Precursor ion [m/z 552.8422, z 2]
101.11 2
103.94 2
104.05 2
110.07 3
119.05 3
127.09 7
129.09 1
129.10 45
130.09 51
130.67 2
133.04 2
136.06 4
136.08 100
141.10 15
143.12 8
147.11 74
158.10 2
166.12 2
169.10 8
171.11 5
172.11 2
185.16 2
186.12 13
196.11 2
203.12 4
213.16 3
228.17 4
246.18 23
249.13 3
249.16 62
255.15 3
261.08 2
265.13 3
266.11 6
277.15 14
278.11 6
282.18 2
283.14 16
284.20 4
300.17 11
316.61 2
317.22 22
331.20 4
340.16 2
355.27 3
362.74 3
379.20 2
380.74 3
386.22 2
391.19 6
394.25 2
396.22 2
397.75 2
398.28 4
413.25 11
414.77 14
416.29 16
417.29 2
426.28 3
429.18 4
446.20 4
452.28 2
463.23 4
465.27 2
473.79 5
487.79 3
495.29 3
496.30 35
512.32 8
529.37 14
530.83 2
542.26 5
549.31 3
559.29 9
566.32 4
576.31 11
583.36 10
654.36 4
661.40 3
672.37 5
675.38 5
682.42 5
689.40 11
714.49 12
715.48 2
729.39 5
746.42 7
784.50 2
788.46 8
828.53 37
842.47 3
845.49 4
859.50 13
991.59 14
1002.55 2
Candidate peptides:
- IYNK[Carbamidomethyl]LVAVK (prob. 90%)
Mods: carbamidomethylation on K4
Chemical formula: C52H89N13O13
Monoisotopic mass: 1103.6703 Da
Explained intensity: 76%
Bond coverage: 8 of 8
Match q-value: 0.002
Neutral mass: 1103.670 Da
Fragment ions: 101.11 (K immonium), 129.10 (y1-H2O), 130.09 (y1-NH3), 136.08 (Y immonium), 143.12 (int(VA-CO)), 147.11 (y1), 171.11 (int(VA)), 185.16 (int(LV-CO)), 213.16 (int(LV)), 228.17 (y2-H2O), 246.18 (y2), 249.16 (a2), 277.15 (b2), 278.11 (int(YN)), 284.20 (int(LVA)), 300.17 (int(NK[Carbamidomethyl])), 317.22 (y3), 386.22 (b6-NH3++), 391.19 (b3), 398.28 (y4-H2O), 413.25 (int(NK[Carbamidomethyl]L)), 414.77 (y7++), 416.29 (y4), 463.23 (int(YNK[Carbamidomethyl])), 487.79 (y8-NH3++), 496.30 (y8++), 512.32 (int(NK[Carbamidomethyl]LV)), 529.37 (y5), 559.29 (b4-NH3), 576.31 (b4), 661.40 (a5), 672.37 (b5-NH3), 689.40 (b5), 714.49 (y6), 788.46 (b6), 828.53 (y7), 842.47 (b7-NH3), 859.50 (b7), 991.59 (y8)

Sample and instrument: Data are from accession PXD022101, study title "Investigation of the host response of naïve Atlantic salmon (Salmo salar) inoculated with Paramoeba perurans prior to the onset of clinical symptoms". The sample was taken from Salmo salar. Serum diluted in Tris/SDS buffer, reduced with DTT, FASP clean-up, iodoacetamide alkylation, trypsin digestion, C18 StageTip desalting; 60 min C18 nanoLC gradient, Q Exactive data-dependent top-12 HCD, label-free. The sample: material: blood serum. Proteolytic enzyme: trypsin. MS/MS on Q Exactive, fragmentation by HCD.